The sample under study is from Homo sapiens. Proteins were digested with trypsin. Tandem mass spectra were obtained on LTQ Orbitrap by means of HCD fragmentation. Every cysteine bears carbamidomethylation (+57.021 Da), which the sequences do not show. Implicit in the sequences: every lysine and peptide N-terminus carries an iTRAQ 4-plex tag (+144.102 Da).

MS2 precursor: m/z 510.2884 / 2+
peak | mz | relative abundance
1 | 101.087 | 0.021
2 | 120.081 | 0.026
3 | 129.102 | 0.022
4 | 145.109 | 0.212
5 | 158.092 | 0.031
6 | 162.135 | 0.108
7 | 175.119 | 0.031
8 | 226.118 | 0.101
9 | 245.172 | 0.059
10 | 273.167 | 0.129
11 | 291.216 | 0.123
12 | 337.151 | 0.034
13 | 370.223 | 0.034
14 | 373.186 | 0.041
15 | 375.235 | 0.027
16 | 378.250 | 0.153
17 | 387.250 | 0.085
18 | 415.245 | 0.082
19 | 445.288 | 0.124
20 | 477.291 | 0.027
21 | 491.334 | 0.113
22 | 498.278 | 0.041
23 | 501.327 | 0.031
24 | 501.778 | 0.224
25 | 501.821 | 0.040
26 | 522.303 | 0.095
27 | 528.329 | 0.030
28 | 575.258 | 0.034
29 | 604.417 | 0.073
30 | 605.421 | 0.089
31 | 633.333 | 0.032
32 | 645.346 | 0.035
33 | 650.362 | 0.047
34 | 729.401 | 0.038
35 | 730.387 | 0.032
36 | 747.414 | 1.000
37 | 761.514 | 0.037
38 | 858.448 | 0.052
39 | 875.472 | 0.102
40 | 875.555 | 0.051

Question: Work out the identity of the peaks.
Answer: {"175.119": "y1", "375.235": "y3", "522.303": "y4", "650.362": "y5", "747.414": "y6", "273.167": "b1", "370.223": "b2", "498.278": "b3", "645.346": "b4", "158.092": "y1-NH3", "633.333": "y5-NH3", "729.401": "y6-H2O", "730.387": "y6-NH3", "245.172": "a1", "501.778": "precursor-NH3(2+)", "226.118": "int. PQ", "373.186": "int. PQF", "120.081": "imm F", "145.109": "whole tag"}

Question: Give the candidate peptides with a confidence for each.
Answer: QPQFISR
ID confidence: near certain, 99%
Other possibilities: none found

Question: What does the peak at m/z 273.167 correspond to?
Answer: The identity of the m/z 273.167 peak is b1: the first residue (Q), charge 1+.

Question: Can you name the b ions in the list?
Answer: b1, b2, b3 and b4.